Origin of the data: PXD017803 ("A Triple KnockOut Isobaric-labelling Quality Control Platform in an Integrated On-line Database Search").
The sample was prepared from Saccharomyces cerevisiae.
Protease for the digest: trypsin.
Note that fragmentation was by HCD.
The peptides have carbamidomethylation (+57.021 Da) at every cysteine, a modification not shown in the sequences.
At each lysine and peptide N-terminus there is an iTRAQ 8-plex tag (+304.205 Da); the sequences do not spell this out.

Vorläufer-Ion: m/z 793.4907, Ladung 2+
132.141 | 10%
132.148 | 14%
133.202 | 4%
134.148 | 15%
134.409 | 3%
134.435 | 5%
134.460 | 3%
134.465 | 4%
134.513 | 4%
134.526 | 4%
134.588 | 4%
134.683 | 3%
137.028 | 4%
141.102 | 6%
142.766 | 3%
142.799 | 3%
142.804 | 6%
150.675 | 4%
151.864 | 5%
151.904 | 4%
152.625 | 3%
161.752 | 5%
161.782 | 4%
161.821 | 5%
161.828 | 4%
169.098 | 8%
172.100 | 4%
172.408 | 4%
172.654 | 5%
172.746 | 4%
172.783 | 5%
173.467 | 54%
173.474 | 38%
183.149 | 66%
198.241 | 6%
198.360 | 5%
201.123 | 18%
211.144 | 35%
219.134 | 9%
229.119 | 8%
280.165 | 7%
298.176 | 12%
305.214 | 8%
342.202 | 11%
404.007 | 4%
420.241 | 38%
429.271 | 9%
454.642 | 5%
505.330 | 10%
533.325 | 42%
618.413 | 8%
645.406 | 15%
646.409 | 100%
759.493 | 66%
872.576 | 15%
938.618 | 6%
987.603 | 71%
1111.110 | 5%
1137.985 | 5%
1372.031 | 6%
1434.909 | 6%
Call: DLLLLDVAPLSL
Est. probability: 99%
Formula: C67[13C]7H128N15[15N]O21
Mass error: +1.5 ppm
Backbone bonds with an ion: 8 of 11
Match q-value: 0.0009
Neutral mass: 1584.967 Da
Peptide ends: one end was not made by the enzyme
Annotation:
219.134	y2+
429.271	y4+
420.241	b1+
533.325	b2+
646.409	b3+
759.493	b4+
872.576	b5+
987.603	b6+
201.123	y2-H2O+
505.330	a2+
618.413	a3+
141.102	int. AP-CO
169.098	int. AP
183.149	int. PL-CO
211.144	int. PL
229.119	int. LD
280.165	int. PLS-H2O
298.176	int. PLS
342.202	int. LLD
305.214	cleaved tag